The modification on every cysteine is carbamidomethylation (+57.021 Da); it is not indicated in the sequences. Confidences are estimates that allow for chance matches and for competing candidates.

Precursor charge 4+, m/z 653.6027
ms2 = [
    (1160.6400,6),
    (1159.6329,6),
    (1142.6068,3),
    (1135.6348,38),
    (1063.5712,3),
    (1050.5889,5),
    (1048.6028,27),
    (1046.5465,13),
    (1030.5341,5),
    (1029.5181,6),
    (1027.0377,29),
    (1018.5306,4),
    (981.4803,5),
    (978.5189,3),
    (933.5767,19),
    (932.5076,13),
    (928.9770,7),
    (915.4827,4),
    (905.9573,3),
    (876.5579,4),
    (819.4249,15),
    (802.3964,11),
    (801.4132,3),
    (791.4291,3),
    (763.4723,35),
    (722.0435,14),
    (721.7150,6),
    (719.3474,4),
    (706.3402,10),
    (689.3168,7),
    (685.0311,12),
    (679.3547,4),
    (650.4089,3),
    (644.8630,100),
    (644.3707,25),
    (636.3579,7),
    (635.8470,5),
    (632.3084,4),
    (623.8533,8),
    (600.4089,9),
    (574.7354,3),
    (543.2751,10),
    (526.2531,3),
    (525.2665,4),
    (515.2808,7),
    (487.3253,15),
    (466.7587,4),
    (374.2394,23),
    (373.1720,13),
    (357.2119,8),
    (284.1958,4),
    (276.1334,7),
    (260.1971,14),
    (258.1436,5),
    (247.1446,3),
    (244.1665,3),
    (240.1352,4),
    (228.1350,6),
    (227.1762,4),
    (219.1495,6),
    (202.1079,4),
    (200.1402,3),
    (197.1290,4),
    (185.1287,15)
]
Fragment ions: y2 +PK (244.1665); y5 +HRI (650.4089); y9 (1142.6068); y15^2 (928.9770); y16^2 +V (978.5189); y17^2 +P (1027.0377); y17^3 (685.0311); y21^4 (635.8470); b2 +AL (185.1287); b3 +V (284.1958); b17^2 (981.4803); y17-17^2 (1018.5306)
Match: ALVFQPVTELKDQTDFEHRIPK
Estimated confidence: 90%
Formula: C119H187N31O35
Monoisotopic mass: 2610.3806 Da
Precursor error: +0.4 ppm
Bonds covered: 9 of 21
From protein: ATP-dependent 6-phosphofructokinase, muscle type (Pfkm, P47857)
Position in protein: 717-738
Organism: Mus musculus
Measured neutral mass: 2610.382 Da
Order not shown by the fragments: F4-Q5, T8-Q13, T14-E17, H18-I20, P21-K22

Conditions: The origin of the sample is Mus musculus. Digestion: trypsin. Instrument used: Q Exactive HF. Fragmentation used: HCD.